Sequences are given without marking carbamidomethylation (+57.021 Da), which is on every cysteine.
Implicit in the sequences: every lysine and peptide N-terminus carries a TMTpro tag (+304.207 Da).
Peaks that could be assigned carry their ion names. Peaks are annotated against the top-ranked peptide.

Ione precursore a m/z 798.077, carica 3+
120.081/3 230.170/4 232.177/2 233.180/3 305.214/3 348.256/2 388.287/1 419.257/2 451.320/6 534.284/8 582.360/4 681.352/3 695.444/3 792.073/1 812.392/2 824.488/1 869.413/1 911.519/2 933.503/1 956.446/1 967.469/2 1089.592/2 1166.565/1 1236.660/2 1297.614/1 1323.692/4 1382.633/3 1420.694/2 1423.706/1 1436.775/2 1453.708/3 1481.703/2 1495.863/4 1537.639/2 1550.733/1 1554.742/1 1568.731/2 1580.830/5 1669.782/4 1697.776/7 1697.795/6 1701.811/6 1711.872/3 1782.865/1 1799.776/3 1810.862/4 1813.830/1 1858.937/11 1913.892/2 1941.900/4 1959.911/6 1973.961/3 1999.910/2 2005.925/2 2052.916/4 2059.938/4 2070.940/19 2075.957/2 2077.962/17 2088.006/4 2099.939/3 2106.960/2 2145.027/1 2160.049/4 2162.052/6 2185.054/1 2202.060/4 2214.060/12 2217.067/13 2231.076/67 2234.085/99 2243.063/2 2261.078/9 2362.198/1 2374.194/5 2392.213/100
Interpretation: no reliable match

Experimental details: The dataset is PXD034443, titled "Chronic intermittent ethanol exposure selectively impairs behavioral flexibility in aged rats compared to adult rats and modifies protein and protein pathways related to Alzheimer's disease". The sample is from Rattus norvegicus. The sample: material: hippocampus; time: aged (70 weeks old at start); tmt mix: ethanol gavage and water gavage rats; fraction: 12. Cleavage enzyme: trypsin. The mass spectrometer was Q Exactive HF.